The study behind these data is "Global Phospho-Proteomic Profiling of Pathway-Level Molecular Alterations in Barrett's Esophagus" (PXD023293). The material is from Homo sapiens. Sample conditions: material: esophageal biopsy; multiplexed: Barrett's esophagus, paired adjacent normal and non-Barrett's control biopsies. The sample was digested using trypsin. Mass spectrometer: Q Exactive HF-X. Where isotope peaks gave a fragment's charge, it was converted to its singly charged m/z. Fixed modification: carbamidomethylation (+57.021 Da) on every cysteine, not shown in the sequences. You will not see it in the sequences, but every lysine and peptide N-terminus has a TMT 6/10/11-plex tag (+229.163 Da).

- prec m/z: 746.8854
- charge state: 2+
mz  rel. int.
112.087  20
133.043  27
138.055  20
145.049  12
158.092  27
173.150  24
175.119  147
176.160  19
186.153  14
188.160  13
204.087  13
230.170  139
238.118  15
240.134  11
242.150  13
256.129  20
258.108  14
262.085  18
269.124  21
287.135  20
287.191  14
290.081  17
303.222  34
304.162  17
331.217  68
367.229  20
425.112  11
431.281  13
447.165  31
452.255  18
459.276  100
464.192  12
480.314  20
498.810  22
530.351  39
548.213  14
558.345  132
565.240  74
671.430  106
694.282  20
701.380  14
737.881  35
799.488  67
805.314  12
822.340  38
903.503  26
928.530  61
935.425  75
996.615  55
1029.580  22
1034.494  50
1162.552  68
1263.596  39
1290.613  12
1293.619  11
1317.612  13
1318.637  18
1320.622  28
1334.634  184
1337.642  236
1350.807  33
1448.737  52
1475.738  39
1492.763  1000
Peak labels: {"y1": 175.119, "y2": 304.162, "y3": 464.192, "y4": 565.240, "y5": 694.282, "y6": 822.340, "y7": 935.425, "y8": 1034.494, "y9": 1162.552, "b1": 331.217, "b2": 459.276, "b3": 558.345, "b4": 671.430, "b5": 799.488, "b6": 928.530, "b7": 1029.580, "y1-17": 158.092, "y2-17": 287.135, "y3-17": 447.165, "y4-17": 548.213, "y6-17": 805.314, "a1": 303.222, "a2": 431.281, "a3": 530.351, "precursor-18^2": 737.881, "precursor": 1492.763, "R-17 immonium": 112.087, "C(cam) immonium": 133.043, "tag ion": 230.170}
Matches: {"TQVIQETCER": "99%"}
Modified residues: only the fixed ones | Theoretical neutral mass: 1491.7554 Da | Matched intensity: 69% | Backbone bonds with an ion: 9 of 9 | Protein match: C-X-C chemokine receptor type 2 (CXCR2, P25025) | Position in protein: 279-288 | Neutral mass: 1491.756 Da | Order not fixed by the main ion series: none